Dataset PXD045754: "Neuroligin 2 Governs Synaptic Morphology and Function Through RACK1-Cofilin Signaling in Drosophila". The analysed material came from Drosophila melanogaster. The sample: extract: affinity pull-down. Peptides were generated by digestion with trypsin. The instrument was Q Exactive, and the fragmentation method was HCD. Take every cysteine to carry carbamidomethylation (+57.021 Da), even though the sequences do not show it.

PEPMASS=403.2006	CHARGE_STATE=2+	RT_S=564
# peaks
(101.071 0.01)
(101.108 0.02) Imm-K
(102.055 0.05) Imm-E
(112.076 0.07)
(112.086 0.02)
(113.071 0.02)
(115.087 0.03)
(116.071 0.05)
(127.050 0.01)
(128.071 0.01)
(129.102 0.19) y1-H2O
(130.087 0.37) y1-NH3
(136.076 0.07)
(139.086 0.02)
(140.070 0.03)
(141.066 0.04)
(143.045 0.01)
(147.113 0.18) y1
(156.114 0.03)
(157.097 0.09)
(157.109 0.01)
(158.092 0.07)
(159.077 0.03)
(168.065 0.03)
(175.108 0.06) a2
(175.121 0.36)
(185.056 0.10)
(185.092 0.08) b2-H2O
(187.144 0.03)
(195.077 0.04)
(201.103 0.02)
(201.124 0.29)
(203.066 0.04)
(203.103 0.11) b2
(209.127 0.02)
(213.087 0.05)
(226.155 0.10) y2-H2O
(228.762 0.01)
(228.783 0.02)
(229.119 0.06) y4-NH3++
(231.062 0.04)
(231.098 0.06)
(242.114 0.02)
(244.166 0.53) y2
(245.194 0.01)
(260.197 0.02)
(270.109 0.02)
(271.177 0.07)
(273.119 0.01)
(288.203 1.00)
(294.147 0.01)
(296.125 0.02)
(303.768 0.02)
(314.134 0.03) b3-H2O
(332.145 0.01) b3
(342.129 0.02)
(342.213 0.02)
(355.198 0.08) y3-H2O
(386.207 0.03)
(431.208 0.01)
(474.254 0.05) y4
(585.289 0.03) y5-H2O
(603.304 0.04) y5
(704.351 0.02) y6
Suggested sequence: TTETEPK
Match probability: 0.99
Elemental formula: C33H56N8O15
Monoisotopic mass: 804.3865 Da
Mass error: +0.2 ppm
Intensity explained: 40%
Backbone bonds with an ion: 5 of 6
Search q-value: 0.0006
Source protein: Elongation factor 1-alpha 2 (eEF1alpha2, P05303)
Position in protein: 386-392
Observed mass: 804.387 Da